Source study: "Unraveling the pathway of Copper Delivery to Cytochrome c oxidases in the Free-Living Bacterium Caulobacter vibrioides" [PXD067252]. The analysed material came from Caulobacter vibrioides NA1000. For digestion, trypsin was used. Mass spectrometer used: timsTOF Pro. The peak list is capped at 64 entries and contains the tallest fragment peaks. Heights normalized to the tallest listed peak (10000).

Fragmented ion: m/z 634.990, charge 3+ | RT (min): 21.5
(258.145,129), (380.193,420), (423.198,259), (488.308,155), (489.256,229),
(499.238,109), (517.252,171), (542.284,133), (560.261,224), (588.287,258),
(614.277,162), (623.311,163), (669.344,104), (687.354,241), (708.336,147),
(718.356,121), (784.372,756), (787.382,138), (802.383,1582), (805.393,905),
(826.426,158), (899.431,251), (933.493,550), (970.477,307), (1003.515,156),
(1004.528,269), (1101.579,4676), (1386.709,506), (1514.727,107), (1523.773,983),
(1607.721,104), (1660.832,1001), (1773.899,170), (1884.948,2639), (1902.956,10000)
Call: EIHHAVDPAKSDDVLEK (99%)
Elemental formula: C82H131N23O29 | Theoretical neutral mass: 1901.9483 Da | Bond coverage: 13 of 16 | From protein: Integral membrane protein (CCNA_00352, A0A0H3C4C4) | Residues: 121-137 | Observed mass: 1901.948 Da
Peak identities: y4 488.308 | y6 718.356 | y7 805.393 | y8 933.493 | y9 1004.528 | y10 1101.579 | y13 1386.709 | y14 1523.773 | y15 1660.832 | y16 1773.899 | b3 380.193 | b4 517.252 | b5 588.287 | b6 687.354 | b7 802.383 | b8 899.431 | b9 970.477 | b13++ 708.336 | b14 1514.727 | y2-H2O 258.145 | y7-H2O 787.382 | y10-H2O++ 542.284 | b4-H2O 499.238 | b6-H2O 669.344 | b7-H2O 784.372 | a4 489.256 | prec 1902.956 | internal HAVD 423.198 | internal PAKSDD 614.277